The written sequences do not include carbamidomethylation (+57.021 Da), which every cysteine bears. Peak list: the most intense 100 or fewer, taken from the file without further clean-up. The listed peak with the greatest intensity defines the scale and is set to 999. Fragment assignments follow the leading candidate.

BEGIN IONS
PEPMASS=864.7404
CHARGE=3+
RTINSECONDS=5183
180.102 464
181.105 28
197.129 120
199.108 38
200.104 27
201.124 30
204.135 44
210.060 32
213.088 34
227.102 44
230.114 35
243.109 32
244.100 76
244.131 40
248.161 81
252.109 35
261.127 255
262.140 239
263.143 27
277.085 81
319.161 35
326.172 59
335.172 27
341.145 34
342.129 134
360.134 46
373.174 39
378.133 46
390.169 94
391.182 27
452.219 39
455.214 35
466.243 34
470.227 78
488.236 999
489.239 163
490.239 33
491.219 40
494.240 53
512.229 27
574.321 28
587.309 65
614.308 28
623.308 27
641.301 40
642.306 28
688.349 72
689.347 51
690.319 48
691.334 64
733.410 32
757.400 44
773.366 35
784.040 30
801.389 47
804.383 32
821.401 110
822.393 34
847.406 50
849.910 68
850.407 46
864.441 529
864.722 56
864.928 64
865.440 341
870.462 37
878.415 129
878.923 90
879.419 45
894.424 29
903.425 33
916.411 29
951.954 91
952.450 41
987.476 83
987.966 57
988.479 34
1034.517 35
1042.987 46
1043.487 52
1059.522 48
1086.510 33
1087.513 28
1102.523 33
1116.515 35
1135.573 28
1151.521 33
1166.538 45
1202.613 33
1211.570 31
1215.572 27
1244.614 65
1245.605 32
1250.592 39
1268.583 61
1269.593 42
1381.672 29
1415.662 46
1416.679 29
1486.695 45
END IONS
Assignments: [(197.129, "b2-CH4SO"), (199.108, "int PE-CO"), (200.104, "int QA"), (201.124, "int VT"), (227.102, "int PE"), (230.114, "int TQ"), (243.109, "int GQG"), (244.131, "y2-H2O"), (261.127, "b2"), (262.140, "y2"), (263.143, "y2 M+1"), (277.085, "int M[Oxidation]E"), (326.172, "b3-CH4SO"), (342.129, "int PED"), (373.174, "y3-H2O"), (378.133, "int M[Oxidation]ET"), (390.169, "b3"), (391.182, "y3"), (470.227, "y4-H2O"), (488.236, "y4"), (489.239, "y4 M+1"), (490.239, "y4 M+2"), (491.219, "b4"), (512.229, "int PGYHG"), (587.309, "y5"), (688.349, "y6"), (689.347, "y6 M+1"), (690.319, "b6"), (691.334, "y14^2+"), (801.389, "y16^2+"), (849.910, "y17^2+"), (850.407, "y17^2+ M+1"), (878.415, "y18^2+"), (878.923, "y18^2+ M+1"), (879.419, "y18^2+ M+2"), (951.954, "y19^2+"), (952.450, "y19^2+ M+1"), (987.476, "y20^2+"), (1042.987, "y21-NH3^2+"), (1043.487, "y21-NH3^2+ M+1"), (1059.522, "y11"), (1166.538, "y23^2+"), (1244.614, "y13"), (1381.672, "y14")]
ID: LM[Oxidation]ETQAFGPGYHGQGGTGVTVPEDK
Probability correct: 99%
Competing matches: none close
PTMs: oxidation on M2; Molecular formula: C112H170N30O39S; Bonds covered: 16 of 24; Source protein: Polypeptide N-acetylgalactosaminyltransferase 3 (gly-3, P34678); Location: 98-122; Observed mass: 2591.199 Da

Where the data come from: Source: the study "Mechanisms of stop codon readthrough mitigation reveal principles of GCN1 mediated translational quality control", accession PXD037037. Species in the dataset: Caenorhabditis elegans and Homo sapiens. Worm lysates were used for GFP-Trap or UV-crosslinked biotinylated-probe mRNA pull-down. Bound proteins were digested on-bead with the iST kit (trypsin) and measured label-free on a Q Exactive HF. For digestion, trypsin was used. The measurements used Q Exactive HF as the mass spectrometer and HCD for fragmentation.